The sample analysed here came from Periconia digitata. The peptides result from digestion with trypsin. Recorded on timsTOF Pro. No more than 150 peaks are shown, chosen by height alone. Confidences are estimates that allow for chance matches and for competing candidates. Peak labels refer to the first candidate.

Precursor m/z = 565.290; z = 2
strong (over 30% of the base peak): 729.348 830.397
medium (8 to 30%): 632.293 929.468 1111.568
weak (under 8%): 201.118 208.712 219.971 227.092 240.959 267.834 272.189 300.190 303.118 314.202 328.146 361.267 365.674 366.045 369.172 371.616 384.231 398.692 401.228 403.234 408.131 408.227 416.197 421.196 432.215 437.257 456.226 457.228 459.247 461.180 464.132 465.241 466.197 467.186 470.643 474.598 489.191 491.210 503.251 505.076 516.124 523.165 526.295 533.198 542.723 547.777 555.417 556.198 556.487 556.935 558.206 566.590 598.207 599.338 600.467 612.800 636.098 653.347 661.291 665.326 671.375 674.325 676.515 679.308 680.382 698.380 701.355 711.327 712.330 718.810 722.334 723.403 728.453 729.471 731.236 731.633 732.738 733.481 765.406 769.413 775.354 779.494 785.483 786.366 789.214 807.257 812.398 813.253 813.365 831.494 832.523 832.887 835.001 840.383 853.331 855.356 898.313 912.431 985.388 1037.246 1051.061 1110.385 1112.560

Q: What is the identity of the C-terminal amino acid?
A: Arginine, i.e. R.

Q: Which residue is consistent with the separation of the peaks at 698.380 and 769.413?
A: The separation is 71.033, consistent with alanine (A) at residue mass 71.037.

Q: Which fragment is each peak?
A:
432.215,y4
503.251,y5
632.293,y6
729.348,y7
830.397,y8
929.468,y9
465.241,y9²⁺
300.190,b3
698.380,b7
769.413,b8
711.327,y7-H2O
812.398,y8-H2O
813.365,y8-NH3
912.431,y9-NH3
456.226,y9-H2O²⁺
328.146,int. TPE
369.172,int. PEAA
712.330,y7-H2O+i

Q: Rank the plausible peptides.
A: SLVTPEAAGER (99%)

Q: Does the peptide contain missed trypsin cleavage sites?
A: No.

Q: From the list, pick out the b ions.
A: b3, b7 and b8.

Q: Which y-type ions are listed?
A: y4, y5, y6, y7, y8 and y9.